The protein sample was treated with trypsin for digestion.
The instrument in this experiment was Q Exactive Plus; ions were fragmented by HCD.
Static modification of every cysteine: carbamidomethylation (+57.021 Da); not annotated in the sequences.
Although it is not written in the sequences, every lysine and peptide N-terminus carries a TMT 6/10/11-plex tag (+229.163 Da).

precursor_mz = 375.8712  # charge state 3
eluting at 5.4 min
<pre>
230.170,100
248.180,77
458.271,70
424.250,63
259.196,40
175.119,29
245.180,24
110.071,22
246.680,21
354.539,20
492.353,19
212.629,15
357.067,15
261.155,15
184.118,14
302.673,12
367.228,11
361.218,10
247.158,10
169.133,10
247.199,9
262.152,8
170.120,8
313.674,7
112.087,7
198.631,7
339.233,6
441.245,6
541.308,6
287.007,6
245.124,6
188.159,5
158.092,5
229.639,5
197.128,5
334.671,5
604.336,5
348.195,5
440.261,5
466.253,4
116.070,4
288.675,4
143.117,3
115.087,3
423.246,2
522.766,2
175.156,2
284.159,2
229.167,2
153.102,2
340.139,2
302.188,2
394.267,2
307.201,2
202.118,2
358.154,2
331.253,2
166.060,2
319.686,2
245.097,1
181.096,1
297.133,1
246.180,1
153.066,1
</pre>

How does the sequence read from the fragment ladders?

The precursor ion (m/z 375.8712, charge 3+) has a neutral mass of 1124.592 Da.

Beginning at water plus a proton (19.018), read the y ions from the C-terminus:
y1 175.119: +156.101 = R
y2 262.152: +87.033 = S
y3 361.218: +99.066 = V
y4 458.271: +97.053 = P
MH+ - last y ion: 667.33 = an unassigned stretch

Here is the b series, read from the N-terminus and starting from a proton (1.007):
b1 367.228: +366.221 = H with the terminal +229.16
b2 424.250: +57.022 = G

Across the two ladders, b 424.250 to the complement of y 458.271: 244.09 = tentatively D + E, or M(+15.99) + P, order unknown

Reading, N- to C-terminus: HG[244.09 Da]PVSR (unresolved stretches are given as masses).

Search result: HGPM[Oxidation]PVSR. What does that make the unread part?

244.09 = PM[Oxidation] (calculated 244.088)
Its calculated mass is 1124.596 Da, and the precursor gives 1124.592.

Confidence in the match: 0.99
Peak labels: y1 at 175.119, y2 at 262.152, y3 at 361.218, y4 at 458.271, y4(2+) at 229.639, b1 at 367.228, b1(2+) at 184.118, b2 at 424.250, b2(2+) at 212.629, b3(2+) at 261.155, b4(2+) at 334.671, y1-NH3 at 158.092, y2-NH3 at 245.124, y4-H2O at 440.261, y4-NH3 at 441.245, y5-CH4SO at 541.308, b4-CH4SO at 604.336, a1 at 339.233, prec-CH4SO(3+) at 354.539, int(PVS) at 284.159, H immonium at 110.071, R-NH3 immonium at 112.087, whole tag at 230.170